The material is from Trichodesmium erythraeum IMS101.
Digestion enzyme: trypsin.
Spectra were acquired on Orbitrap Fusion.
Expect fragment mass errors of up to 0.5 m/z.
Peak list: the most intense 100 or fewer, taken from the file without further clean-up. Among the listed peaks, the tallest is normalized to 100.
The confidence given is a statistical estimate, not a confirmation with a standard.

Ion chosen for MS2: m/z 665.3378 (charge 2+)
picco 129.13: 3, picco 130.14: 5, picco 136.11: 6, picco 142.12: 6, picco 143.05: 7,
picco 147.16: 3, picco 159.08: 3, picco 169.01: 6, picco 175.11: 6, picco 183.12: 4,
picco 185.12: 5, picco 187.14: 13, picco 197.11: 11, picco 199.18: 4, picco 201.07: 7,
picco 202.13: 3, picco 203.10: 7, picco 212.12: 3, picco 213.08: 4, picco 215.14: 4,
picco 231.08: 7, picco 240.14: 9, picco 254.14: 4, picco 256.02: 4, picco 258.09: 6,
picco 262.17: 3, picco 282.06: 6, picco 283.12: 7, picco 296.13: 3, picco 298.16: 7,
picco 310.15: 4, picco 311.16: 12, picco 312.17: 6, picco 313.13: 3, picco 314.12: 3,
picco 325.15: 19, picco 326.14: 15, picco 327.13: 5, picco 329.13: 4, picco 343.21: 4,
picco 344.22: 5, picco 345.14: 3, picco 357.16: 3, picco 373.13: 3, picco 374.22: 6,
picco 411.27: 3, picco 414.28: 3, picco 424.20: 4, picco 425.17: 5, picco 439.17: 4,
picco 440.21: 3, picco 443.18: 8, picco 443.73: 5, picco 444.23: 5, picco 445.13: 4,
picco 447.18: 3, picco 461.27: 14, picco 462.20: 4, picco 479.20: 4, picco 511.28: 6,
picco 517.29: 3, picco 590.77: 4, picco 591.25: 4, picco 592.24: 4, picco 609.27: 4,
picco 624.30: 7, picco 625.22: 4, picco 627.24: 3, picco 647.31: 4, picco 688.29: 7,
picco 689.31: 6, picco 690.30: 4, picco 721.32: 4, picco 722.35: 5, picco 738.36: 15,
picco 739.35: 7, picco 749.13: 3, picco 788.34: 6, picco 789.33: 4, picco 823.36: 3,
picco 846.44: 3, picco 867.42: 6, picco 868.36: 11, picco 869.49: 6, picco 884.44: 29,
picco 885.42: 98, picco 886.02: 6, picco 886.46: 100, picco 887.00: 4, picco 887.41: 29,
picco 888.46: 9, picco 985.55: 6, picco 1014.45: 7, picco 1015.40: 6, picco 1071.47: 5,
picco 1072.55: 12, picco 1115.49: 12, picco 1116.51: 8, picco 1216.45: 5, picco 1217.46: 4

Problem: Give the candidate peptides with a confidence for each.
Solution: ITTEFNYSNIK - very strong

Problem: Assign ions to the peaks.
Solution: y1 147.16 | y3 374.22 | y4 461.27 | y5 624.30 | y6 738.36 | y7 885.42 | y8 1014.45 | y9 1115.49 | b2 215.14 | b5 592.24 | y3-NH3 357.16 | y6-NH3 721.32 | y7-H2O 867.42 | y7-NH3 868.36 | b2-H2O 197.11 | b3-H2O 298.16 | b6-H2O 688.29 | a2 187.14 | y7++ or y4-H2O 443.18 | imm Y 136.11 | y4 13C 462.20 | y5 13C 625.22 | y6 13C 739.35 | y9 13C 1116.51

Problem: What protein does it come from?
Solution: DUF3386 domain-containing protein (Tery_3401, Q10Z22), residues 198 to 208.

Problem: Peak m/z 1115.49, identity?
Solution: The signal at m/z 1115.49 is annotated y9: the last 9 residues (TEFNYSNIK), charge 1+.

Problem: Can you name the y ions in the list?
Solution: y1, y3, y4, y5, y6, y7, y8 and y9.

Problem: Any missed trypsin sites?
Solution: Count: 0.